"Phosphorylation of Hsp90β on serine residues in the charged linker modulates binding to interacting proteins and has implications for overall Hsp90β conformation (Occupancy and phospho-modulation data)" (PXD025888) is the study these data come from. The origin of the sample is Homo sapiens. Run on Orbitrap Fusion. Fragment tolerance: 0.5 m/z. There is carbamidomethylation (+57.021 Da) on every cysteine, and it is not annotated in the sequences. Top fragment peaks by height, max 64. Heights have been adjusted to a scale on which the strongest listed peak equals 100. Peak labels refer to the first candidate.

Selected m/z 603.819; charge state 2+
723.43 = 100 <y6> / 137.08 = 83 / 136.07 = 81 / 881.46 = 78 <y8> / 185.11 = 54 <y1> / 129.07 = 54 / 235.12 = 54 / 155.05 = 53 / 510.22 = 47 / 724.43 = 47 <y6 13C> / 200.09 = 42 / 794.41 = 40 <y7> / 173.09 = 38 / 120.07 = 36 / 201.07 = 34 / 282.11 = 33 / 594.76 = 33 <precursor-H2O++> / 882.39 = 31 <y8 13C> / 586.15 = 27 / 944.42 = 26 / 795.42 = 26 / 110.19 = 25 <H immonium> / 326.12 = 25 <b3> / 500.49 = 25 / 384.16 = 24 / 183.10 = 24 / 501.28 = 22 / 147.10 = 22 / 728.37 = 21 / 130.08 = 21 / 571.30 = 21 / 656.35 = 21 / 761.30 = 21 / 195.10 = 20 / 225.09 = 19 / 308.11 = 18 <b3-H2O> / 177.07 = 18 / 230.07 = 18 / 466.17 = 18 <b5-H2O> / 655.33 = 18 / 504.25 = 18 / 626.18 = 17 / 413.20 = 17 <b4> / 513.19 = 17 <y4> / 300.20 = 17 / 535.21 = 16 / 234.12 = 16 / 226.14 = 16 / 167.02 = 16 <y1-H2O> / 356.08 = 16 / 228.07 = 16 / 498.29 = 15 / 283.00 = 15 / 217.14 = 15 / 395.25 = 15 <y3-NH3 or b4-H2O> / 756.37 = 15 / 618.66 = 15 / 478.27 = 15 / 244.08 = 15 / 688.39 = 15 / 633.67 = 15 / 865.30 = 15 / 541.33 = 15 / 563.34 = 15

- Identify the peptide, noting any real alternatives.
  MGHSAPLTNIR(+10)
Assignment confidence: 0.99